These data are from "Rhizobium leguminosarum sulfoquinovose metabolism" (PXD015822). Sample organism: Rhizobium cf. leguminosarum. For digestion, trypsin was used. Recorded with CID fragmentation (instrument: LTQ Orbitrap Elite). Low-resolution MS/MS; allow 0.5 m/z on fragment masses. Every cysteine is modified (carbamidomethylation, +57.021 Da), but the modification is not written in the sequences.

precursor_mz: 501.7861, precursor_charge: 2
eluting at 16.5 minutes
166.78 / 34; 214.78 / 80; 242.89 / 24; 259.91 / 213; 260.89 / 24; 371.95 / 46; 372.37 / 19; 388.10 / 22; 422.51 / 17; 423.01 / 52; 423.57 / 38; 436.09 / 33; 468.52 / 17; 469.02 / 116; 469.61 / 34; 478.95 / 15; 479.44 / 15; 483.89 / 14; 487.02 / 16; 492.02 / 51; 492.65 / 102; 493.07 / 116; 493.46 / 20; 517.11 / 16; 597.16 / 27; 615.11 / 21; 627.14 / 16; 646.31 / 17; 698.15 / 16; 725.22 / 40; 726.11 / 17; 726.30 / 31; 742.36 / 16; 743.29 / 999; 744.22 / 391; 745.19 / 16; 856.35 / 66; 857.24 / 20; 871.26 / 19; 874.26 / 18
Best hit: MKPEEIKK
Posterior probability: 99%
Alternative assignments: none
Modifications: none
Calculated monoisotopic mass: 1001.5580 Da
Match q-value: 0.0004
Neutral mass: 1001.558 Da
Stretches of unproven order: P3-E5, I6-K7
Explained peaks:
y3+	388.10
y6+	743.29
y7++	436.09
b2+	259.91
b5+	615.11
b7+	856.35
y6-H2O+	725.22
b2-NH3+	242.89
b4-NH3+	469.02
b5-H2O+	597.16
p-H2O++	492.65
y6-H2O+ isotope	726.11
y6+ isotope	744.22
b7+ isotope	857.24